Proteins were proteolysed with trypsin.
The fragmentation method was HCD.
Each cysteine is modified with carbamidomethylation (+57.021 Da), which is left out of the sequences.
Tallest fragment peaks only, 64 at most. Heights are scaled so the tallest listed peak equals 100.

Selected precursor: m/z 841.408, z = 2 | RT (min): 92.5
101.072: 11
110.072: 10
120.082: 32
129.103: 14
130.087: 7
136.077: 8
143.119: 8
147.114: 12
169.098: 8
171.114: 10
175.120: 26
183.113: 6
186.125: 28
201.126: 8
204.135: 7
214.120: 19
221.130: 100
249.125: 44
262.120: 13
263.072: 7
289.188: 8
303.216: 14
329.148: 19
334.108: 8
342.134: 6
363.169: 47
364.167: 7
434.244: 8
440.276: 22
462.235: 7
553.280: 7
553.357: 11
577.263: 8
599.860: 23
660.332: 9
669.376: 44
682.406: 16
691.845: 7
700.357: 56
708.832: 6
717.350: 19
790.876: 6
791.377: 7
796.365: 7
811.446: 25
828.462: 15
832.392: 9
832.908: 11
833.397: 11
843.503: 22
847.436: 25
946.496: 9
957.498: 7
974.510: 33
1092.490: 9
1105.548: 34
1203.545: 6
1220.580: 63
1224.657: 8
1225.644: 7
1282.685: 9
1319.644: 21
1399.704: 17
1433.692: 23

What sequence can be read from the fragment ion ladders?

The precursor ion at m/z 841.408 carries charge 2+, so its neutral mass is 1680.801 Da.

y series (read from the C-terminus; start 19.018, water plus a proton):
y1 147.114: +128.096 = K
y2 303.216: +156.102 = R
y3 440.276: +137.060 = H
y4 553.357: +113.081 = L/I
y5 682.406: +129.049 = E
y6 811.446: +129.040 = E
y7 974.510: +163.064 = Y
y8 1105.548: +131.038 = M
y9 1220.580: +115.032 = D
y10 1319.644: +99.064 = V
y11 1433.692: +114.048 = N
Remaining mass between the last y ion and MH+: 248.12 = a gap consistent with F + T

The b ions, taken from the N-terminus, build up from a proton (1.007):
b2 249.125: +248.118 = a gap consistent with F + T
b3 363.169: +114.044 = N
b4 462.235: +99.066 = V
b5 577.263: +115.028 = D

Result: <248.118>NVDMYEELHRK, incomplete where a mass is shown. Read L as L or I.

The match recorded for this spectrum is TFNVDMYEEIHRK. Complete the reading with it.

- TF: calculated 248.116, observed 248.118
Its calculated mass is 1680.793 Da, and the precursor gives 1680.801.

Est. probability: 0.99
Annotated peaks:
* 147.114 = y1
* 303.216 = y2
* 440.276 = y3
* 553.357 = y4
* 682.406 = y5
* 811.446 = y6
* 974.510 = y7
* 1105.548 = y8
* 553.280 = y8++
* 1220.580 = y9
* 1319.644 = y10
* 660.332 = y10++
* 1433.692 = y11
* 717.350 = y11++
* 249.125 = b2
* 363.169 = b3
* 462.235 = b4
* 577.263 = b5
* 129.103 = y1-H2O
* 130.087 = y1-NH3
* 1203.545 = y9-NH3
* 708.832 = y11-NH3++
* 221.130 = a2
* 434.244 = a4
* 186.125 = NV-CO internal
* 214.120 = NV internal
* 262.120 = FN internal
* 329.148 = NVD internal
* 110.072 = Imm-H
* 120.082 = Imm-F
* 136.077 = Imm-Y